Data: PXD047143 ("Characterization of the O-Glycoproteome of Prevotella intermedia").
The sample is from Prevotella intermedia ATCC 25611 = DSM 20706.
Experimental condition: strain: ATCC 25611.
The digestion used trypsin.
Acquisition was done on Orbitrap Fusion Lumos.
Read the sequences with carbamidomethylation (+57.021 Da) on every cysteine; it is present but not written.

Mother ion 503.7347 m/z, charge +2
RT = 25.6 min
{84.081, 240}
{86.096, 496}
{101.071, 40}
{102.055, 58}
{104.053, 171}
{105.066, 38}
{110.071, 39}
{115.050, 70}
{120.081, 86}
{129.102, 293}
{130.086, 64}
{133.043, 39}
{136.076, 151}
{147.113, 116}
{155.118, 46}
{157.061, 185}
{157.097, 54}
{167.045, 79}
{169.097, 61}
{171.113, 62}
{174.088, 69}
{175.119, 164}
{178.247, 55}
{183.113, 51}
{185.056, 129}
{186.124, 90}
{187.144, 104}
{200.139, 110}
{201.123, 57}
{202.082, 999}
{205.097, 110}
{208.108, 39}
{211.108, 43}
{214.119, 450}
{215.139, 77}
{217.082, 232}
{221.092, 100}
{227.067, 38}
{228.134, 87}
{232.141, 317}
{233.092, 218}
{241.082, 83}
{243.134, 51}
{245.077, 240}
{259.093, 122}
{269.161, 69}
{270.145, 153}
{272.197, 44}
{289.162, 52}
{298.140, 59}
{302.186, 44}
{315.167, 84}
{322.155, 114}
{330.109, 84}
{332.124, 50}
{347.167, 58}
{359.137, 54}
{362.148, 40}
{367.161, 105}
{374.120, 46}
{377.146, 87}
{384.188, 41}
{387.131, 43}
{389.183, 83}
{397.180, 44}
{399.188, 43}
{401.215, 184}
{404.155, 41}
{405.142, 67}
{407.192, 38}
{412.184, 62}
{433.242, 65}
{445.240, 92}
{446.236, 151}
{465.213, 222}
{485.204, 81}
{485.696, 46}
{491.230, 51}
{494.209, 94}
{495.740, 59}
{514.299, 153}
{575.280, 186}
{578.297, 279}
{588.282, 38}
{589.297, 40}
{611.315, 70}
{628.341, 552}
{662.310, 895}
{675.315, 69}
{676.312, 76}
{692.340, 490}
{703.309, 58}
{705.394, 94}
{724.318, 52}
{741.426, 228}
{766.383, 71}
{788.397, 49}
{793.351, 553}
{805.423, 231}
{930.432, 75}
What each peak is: 175.12 [y1] | 232.14 [y2] | 347.17 [y3] | 446.24 [y4] | 575.28 [y5] | 662.31 [y6] | 793.35 [y7] | 397.18 [y7²⁺] | 115.05 [b2] | 214.12 [b3] | 186.12 [a3] | 102.06 [immonium E] | 104.05 [immonium M]
Call: GGVMSEVDGR
Confidence: 0.99
Modifications: none | Chemical formula: C39H67N13O16S | Calculated monoisotopic mass: 1005.4549 Da | Mass error: -0.1 ppm | Backbone bonds with an ion: 8 of 9 | Observed mass: 1005.455 Da